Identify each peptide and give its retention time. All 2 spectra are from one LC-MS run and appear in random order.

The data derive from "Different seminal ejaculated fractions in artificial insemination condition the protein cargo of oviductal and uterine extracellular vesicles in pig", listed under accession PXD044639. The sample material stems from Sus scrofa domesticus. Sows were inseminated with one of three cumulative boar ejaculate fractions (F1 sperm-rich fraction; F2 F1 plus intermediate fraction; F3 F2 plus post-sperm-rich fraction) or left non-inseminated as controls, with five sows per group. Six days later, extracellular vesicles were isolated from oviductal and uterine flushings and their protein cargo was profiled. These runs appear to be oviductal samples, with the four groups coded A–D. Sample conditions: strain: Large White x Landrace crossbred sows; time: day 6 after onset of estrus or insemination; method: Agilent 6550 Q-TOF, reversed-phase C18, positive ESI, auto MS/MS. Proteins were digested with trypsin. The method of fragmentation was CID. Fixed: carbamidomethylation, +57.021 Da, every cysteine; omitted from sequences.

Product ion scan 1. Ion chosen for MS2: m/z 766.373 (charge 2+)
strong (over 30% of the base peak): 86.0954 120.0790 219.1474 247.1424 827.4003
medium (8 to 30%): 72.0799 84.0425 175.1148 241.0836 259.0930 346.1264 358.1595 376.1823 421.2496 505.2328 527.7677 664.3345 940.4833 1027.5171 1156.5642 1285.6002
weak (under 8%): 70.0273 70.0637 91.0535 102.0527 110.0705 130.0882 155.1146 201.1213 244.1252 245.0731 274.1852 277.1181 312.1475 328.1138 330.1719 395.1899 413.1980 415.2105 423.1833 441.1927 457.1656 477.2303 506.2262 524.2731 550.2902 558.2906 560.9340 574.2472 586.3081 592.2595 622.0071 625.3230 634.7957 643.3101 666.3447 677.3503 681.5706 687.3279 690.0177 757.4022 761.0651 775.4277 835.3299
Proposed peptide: FVEESIYNEFVR - 99%
What each peak is: 72.08 imm(V), 84.04 imm(E-H2O), 86.10 imm(L/I), 120.08 imm(F), 175.11 y1, 201.12 internal-SI, 219.15 a2, 247.14 b2, 259.09 internal-EE, 274.19 y2, 277.12 internal-EF, 358.16 internal-VEE, 376.18 b3, 421.25 y3, 477.23 a4, 505.23 b4, 550.29 y4, 574.25 b5-H2O, 592.26 b5, 634.80 y10-NH3++, 643.31 y10++, 664.33 y5, 687.33 b6-H2O, 827.40 y6, 940.48 y7, 1027.52 y8, 1156.56 y9, 1285.60 y10
RT: 18.9 min

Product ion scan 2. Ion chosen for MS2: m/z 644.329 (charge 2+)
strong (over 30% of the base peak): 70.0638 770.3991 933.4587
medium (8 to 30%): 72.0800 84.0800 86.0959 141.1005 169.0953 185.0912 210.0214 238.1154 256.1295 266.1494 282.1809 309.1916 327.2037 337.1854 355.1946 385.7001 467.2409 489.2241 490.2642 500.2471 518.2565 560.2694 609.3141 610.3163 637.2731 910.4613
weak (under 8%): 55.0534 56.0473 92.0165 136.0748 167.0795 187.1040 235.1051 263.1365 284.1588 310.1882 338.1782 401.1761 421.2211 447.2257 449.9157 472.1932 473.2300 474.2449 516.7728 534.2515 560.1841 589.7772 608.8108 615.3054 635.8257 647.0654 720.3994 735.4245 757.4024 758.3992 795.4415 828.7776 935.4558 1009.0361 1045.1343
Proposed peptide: APSVYPLAPCGR - 99%
What each peak is: 70.06 imm(P), 72.08 imm(V), 86.10 imm(L/I), 136.07 imm(Y), 141.10 a2, 169.10 b2, 185.09 internal-PS, 238.12 b3-H2O, 256.13 b3, 263.14 internal-VY, 266.15 internal-PSV-H2O, 282.18 internal-PLA, 284.16 internal-PSV, 327.20 a4, 337.19 b4-H2O, 355.19 b4, 385.70 y7++, 447.23 internal-PSVY, 467.24 y8++, 472.19 y4-NH3, 489.22 y4, 490.26 a5, 500.25 b5-H2O, 516.77 y9++, 518.26 b5, 560.27 y5, 608.81 y11++, 609.31 y11++ isotope, 615.31 b6, 635.83 precursor-NH3++, 770.40 y7, 933.46 y8
RT: 13.3 min